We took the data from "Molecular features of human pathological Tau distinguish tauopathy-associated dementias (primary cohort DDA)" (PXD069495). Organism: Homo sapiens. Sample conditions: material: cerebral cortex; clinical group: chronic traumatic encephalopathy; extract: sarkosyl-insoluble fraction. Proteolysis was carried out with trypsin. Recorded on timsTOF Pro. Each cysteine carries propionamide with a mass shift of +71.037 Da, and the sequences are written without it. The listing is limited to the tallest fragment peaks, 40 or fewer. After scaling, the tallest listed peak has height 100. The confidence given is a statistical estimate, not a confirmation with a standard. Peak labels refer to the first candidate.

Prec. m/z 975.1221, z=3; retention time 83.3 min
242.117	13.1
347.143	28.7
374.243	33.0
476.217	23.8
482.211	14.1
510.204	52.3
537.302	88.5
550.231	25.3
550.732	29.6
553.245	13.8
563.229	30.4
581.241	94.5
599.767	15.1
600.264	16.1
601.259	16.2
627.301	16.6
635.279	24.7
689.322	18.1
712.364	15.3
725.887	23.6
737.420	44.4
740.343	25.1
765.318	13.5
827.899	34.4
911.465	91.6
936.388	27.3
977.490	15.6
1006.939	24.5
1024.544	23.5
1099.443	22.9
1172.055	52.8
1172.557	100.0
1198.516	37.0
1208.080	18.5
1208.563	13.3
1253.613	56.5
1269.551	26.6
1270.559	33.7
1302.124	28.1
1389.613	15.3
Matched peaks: y(3) at 374.24 | y(4) at 537.30 | y(6) at 737.42 | y(7) at 911.47 | y(8) at 1024.54 | y(10) at 1253.61 | y(12)++ at 712.36 | y(14)++ at 827.90 | y(21)++ at 1172.06 | b(3) at 347.14 | b(4) at 510.20 | b(5) at 581.24 | b(7) at 765.32 | b(9) at 936.39 | b(10) at 1099.44 | b(11) at 1198.52 | b(12) at 1269.55 | b(5)-H2O at 563.23 | a(5) at 553.25 | y(21)++ 13C at 1172.56 | b(12) 13C at 1270.56
Leading candidate: TCAYAPSGNYVACGGLDNICSIYNLK
Confidence in the match: very high, 99%
Lower-ranked matches: none
Modified residues: only the fixed ones | Chemical formula: C126H195N33O41S3 | Monoisotopic mass: 2922.3350 Da | Error: +3.2 ppm | Cleavages seen: 15 of 25 | Observed mass: 2922.344 Da | Termini: one end was not made by the enzyme | Order taken from the database: T1-A3, P6-S7, G8-N9, C13-G14, G15-L16, D17-N18, S21-I22, N24-K26